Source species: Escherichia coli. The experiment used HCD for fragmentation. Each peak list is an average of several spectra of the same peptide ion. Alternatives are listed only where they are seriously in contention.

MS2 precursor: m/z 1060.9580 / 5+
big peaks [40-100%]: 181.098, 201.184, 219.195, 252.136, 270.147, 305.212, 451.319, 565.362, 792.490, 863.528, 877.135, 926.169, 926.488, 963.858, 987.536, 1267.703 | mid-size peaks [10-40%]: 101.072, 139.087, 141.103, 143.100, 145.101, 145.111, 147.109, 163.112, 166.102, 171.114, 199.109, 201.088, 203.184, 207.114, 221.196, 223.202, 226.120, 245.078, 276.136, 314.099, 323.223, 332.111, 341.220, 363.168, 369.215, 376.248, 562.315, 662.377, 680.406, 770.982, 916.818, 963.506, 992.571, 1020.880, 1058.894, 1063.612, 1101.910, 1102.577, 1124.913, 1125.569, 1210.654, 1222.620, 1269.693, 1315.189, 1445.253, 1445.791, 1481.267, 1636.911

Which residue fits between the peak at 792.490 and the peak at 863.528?
gap=71.038; residue=alanine (A); residue mass=71.037

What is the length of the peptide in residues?
Number of residues: 37.

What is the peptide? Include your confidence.
(itraq8)-AADNK(itraq8)K(itraq8)PVNSWTC(cam)EDFLAVDESFQPTAVGFAEALNNK(itraq8)
Confidence in the match: secure, 99%
Close rivals: none in contention

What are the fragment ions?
[(451.32, "y1"), (565.36, "y2"), (792.49, "y4"), (863.53, "y5"), (992.57, "y6"), (1063.61, "y7"), (1210.65, "y8"), (1267.70, "y9"), (376.25, "b1"), (562.32, "b3"), (770.98, "b6²⁺"), (1315.19, "b15²⁺"), (877.14, "b15³⁺"), (926.17, "b16³⁺"), (1445.25, "b17²⁺"), (963.86, "b17³⁺"), (987.54, "b18³⁺"), (1058.89, "b20³⁺"), (1101.91, "b21³⁺"), (1222.62, "b24³⁺"), (662.38, "y3-NH3"), (171.11, "AV internal"), (181.10, "PT-H2O internal"), (199.11, "PT internal"), (201.09, "AE internal"), (226.12, "QP internal"), (245.08, "ED internal"), (252.14, "PTA-H2O internal"), (270.15, "PTA internal"), (276.14, "FQ internal"), (314.10, "DES-H2O internal"), (332.11, "DES internal"), (363.17, "SFQ internal"), (369.22, "PTAV internal"), (101.07, "immonium Q"), (305.21, "cleaved tag"), (926.49, "b16³⁺ iso1")]

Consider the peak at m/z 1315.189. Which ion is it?
m/z 1315.189 is assigned as b15²⁺, that is, the first 15 residues (AADNKKPVNSWTCED), charge 2+.